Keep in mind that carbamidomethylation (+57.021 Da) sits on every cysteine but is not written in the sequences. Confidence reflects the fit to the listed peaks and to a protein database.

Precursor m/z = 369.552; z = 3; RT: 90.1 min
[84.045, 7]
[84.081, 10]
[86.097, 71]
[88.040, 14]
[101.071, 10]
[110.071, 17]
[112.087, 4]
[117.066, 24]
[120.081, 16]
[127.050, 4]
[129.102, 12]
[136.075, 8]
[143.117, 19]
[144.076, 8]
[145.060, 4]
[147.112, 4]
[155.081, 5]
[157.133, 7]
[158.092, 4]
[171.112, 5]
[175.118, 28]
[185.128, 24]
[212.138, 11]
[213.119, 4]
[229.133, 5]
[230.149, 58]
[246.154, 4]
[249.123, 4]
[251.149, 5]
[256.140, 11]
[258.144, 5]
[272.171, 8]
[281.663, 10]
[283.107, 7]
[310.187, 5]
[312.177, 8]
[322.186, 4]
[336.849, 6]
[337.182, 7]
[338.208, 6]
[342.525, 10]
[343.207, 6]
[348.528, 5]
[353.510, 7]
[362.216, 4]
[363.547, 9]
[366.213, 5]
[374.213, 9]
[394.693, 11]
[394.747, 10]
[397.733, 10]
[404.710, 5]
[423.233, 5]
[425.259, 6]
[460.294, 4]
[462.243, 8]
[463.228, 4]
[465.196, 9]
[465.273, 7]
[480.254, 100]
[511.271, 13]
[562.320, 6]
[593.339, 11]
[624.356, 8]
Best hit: QALAVLHQAR
Confidence: 99%
Elemental formula: C48H83N17O13
Share of listed intensity explained: 29%
Order not fixed by the main ion series: Q1-L3
Labelled peaks:
m/z 84.045: immonium Q-17
m/z 86.097: immonium L/I
m/z 101.071: a1
m/z 110.071: immonium H
m/z 112.087: immonium R-17
m/z 158.092: y1-17
m/z 175.118: y1
m/z 246.154: y2
m/z 256.140: y4(2+)
m/z 362.216: y6(2+)
m/z 363.547: precursor-18(3+)
m/z 366.213: b4-18
m/z 374.213: y3
m/z 397.733: y7(2+)
m/z 511.271: y4
m/z 624.356: y5

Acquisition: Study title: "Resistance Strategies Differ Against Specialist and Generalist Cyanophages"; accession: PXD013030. Sample details: organism: Synechococcus; treatment: cyanophage infection. Proteins were subjected to digestion with trypsin. Instrument = Q Exactive; fragmentation = HCD.